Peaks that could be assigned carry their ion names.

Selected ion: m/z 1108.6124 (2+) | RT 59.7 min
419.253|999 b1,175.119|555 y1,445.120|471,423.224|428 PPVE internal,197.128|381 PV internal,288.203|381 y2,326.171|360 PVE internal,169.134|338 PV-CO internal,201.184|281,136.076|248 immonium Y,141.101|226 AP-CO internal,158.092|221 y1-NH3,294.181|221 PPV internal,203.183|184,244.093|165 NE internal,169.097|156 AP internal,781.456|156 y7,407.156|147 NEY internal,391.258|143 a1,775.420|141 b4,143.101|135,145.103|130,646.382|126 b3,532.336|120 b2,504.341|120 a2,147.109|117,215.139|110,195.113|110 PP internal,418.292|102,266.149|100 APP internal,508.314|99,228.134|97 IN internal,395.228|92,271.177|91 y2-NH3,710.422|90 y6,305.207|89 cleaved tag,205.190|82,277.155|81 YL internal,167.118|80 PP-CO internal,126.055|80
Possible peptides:
  [iTRAQ8plex]-NINEYLAVVDAPPVELR: 0.99
Modified residues: an iTRAQ 8-plex tag on the N-terminus; Formula: C93[13C]7H162N25[15N]O30; Monoisotopic mass: 2215.2155 Da; Mass error: -2.4 ppm; Matched intensity: 77%; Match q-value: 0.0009; From protein: FAD-dependent oxidoreductase domain-containing protein 1 (Foxred1, A6JYJ8)

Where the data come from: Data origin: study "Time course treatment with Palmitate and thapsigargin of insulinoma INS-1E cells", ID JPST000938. This sample is of Rattus rattus origin. The enzyme used for digestion was trypsin. Measured on LTQ Orbitrap Velos (HCD).